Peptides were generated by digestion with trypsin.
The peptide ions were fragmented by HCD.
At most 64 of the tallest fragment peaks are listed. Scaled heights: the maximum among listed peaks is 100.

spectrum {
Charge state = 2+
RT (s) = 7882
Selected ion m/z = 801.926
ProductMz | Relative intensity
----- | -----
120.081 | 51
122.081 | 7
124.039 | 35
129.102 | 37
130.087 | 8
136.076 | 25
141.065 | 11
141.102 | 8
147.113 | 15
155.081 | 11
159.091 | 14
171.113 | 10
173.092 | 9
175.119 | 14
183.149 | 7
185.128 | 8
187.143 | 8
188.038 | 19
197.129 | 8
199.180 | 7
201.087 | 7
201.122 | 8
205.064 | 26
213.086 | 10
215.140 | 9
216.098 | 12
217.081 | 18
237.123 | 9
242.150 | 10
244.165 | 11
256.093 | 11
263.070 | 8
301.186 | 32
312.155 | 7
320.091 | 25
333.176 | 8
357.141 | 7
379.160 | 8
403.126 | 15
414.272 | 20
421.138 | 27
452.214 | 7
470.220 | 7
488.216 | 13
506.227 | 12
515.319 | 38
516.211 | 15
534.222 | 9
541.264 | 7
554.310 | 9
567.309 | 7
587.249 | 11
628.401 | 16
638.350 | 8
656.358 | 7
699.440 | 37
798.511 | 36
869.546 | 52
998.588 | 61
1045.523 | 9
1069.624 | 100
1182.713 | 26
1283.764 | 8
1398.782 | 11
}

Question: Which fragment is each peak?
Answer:
mz,ion
147.113,y1 +K
244.165,y2 +P
301.186,y3 +G
414.272,y4 +L
515.319,y5 +T
628.401,y6 +I
699.440,y7 +A
798.511,y8 +V
869.546,y9 +A
998.588,y10 +E
1069.624,y11 +A
1182.713,y12 +L
1283.764,y13 +T
1398.782,y14 +D
205.064,b2 +GM(+15.99)
320.091,b3 +D
421.138,b4 +T
534.222,b5 +L
129.102,y1-H2O
130.087,y1-NH3
141.065,b2-CH4SO
256.093,b3-CH4SO
357.141,b4-CH4SO
403.126,b4-H2O
516.211,b5-H2O
541.264,b6-CH4SO
587.249,b6-H2O
506.227,a5
155.081,internal-GP
171.113,internal-AV
173.092,internal-AE-CO
185.128,internal-LA
187.143,internal-TL-CO
197.129,internal-TL-H2O
201.087,internal-AE
215.140,internal-TL
217.081,internal-DT
242.150,internal-AVA
263.070,internal-M(+15.99)D

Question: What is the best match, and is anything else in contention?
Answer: GM(+15.99)DTLAEAVAITLGPK, 0.99

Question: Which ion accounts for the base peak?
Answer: The ion observed at m/z 1069.624 is y11. It represents the last 11 residues (AEAVAITLGPK), charge 1+.

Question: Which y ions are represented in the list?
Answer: y1, y2, y3, y4, y5, y6, y7, y8, y9, y10, y11, y12, y13 and y14.